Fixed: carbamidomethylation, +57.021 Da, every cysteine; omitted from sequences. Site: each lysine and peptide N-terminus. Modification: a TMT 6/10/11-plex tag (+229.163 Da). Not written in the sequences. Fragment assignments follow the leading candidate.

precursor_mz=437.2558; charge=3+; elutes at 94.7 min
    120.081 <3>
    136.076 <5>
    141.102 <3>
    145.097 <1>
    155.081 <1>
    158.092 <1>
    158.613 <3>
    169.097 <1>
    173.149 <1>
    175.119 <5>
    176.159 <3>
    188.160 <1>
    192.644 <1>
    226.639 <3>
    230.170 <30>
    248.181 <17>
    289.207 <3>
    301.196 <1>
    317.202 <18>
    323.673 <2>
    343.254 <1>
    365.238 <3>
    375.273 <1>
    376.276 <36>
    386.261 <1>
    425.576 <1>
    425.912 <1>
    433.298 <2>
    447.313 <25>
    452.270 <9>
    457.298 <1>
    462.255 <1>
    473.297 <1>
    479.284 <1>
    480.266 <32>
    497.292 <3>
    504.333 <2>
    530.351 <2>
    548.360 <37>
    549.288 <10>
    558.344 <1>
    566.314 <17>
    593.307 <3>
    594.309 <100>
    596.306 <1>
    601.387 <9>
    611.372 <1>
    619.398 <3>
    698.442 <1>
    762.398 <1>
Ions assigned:
376.276 → y1
447.313 → y2
548.360 → y3
619.398 → y4
317.202 → b1
480.266 → b2
594.309 → b3
762.398 → b5
530.351 → y3-H2O
601.387 → y4-H2O
301.196 → y4-H2O 2+
698.442 → y5-H2O
462.255 → b2-H2O
289.207 → a1
452.270 → a2
566.314 → a3
141.102 → internal PA-CO
169.097 → internal PA
136.076 → imm Y
230.170 → tag ion
Call: SYNPATAK
Est. probability: 0.99
Mods: only the fixed ones
Monoisotopic mass: 1308.7443 Da
Precursor error: +0.9 ppm
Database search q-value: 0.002
From protein: Carbonic anhydrase 1 (CA1, P00915)
Taxon: Homo sapiens
Specificity: one end was not made by the enzyme
Order not shown by the fragments: none

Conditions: Taxon: Homo sapiens. Recorded for this sample: material: lung tissue; clinical group: never-smoker lung adenocarcinoma without EGFR or ALK alteration; extract: tryptic peptides, high-pH reversed-phase fraction, global proteome; fraction: 2. Proteolysis was carried out with trypsin. Run on Q Exactive, fragmented with HCD.